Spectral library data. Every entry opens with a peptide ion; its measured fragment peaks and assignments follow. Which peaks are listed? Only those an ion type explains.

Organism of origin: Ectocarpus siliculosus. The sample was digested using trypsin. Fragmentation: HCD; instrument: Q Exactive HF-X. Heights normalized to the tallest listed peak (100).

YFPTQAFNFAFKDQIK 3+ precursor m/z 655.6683
1. 136.075: 100 <imm(Y)>
2. 147.113: 15 <y1>
3. 171.112: 19 <int. PT-CO>
4. 199.107: 16 <int. PT>
5. 230.113: 12 <int. TQ>
6. 260.196: 8 <y2>
7. 262.117: 6 <int. FN>
8. 283.143: 94 <a2>
9. 301.149: 7 <int. TQA>
10. 309.155: 17 <int. PTQ-H2O>
11. 311.137: 15 <b2>
12. 327.165: 14 <int. PTQ>
13. 388.254: 6 <y3>
14. 398.203: 17 <int. PTQA>
15. 503.281: 16 <y4>
16. 545.268: 6 <int. PTQAF>
17. 552.290: 19 <y14+++>
18. 629.333: 9 <y10++>
19. 631.378: 12 <y5>
20. 659.313: 14 <int. PTQAFN>
21. 664.854: 13 <y11++>
22. 719.880: 9 <y12-H2O++>
23. 720.372: 22 <y12-NH3++>
24. 728.879: 17 <y12++>
25. 778.443: 22 <y6>
26. 779.408: 29 <y13++>
27. 819.423: 8 <y14-NH3++>
28. 827.931: 32 <y14++>
29. 849.480: 20 <y7>
30. 996.547: 13 <y8>
31. 1110.585: 31 <y9>
32. 1257.658: 15 <y10>
33. 1328.698: 12 <y11>
P(correct): 99%